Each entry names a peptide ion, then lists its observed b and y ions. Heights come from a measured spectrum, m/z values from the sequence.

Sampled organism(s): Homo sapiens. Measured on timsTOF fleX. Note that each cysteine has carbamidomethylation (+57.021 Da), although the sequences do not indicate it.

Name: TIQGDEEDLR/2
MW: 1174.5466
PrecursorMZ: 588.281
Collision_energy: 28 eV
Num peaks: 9
343.198 63 b3
400.219 27 b4
403.230 64 y3
532.273 29 y4
661.315 29 y5
776.342 45 y6
833.364 100 y7
888.358 23 b8
961.422 69 y8

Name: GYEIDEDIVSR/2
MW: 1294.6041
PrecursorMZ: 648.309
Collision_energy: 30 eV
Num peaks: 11
221.092 64 b2
350.135 72 b3
361.219 79 y3
474.303 64 y4
578.246 63 b5
589.330 49 y5
707.288 47 b6
718.373 58 y6
833.400 100 y7
935.399 38 b8
946.484 55 y8

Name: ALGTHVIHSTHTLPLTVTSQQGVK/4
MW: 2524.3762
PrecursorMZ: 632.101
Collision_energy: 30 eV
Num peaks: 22
303.203 24 y3
415.238 100 b8^2
431.261 51 y4
474.261 80 y9^2
480.257 42 b5
559.320 83 y5
577.807 9 b11^2
579.325 65 b6
579.330 88 y11^2
628.331 61 b12^2
646.352 59 y6
684.873 52 b13^2
747.400 44 y7
789.941 76 b15^2
840.465 30 b16^2
846.468 54 y8
848.965 51 y16^2
889.999 93 b17^2
947.516 56 y9
1017.548 48 b10
1060.600 49 y10
1371.784 53 y13

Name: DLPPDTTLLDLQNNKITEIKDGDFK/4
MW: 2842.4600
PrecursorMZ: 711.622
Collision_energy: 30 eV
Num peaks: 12
294.181 70 y2
581.257 13 y5
583.309 15 y10^2
709.352 84 y6
761.399 100 y13^2
822.436 73 y7
825.428 54 y14^2
839.936 90 b15^2
853.430 36 b8
939.484 55 y16^2
951.478 69 y8
1165.610 15 y10

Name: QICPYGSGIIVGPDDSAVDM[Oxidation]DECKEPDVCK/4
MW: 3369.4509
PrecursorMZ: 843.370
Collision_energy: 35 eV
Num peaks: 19
402.181 59 b3
406.212 56 y3
618.292 32 y5
640.268 40 y10^2
747.334 16 y6
771.299 52 y12^2
806.350 43 b7
856.352 56 y14^2
863.372 42 b8
899.868 57 y15^2
976.456 66 b9
1014.895 55 y17^2
1063.422 67 y18^2
1089.540 20 b10
1091.932 92 y19^2
1141.467 100 y20^2
1164.502 10 y9
1245.630 49 b12
1541.592 34 y12

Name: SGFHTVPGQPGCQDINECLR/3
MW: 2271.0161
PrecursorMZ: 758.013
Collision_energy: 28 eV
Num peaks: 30
392.193 60 b8^2
448.234 28 y3
456.222 6 b9^2
504.749 61 b10^2
524.248 55 y8^2
530.236 37 b5
577.276 26 y4
604.263 79 y9^2
613.275 29 b12^2
629.304 38 b6
677.304 27 b13^2
681.300 100 y11^2
691.319 55 y5
734.817 47 b14^2
745.330 39 y12^2
783.378 68 b8
791.359 33 b15^2
804.403 36 y6
822.367 58 y14^2
911.437 53 b9
912.902 27 b17^2
919.430 61 y7
990.954 17 y17^2
1008.490 21 b10
1047.489 35 y8
1049.459 32 b19^2
1065.511 34 b11
1207.519 6 y9
1264.541 12 y10
1361.594 7 y11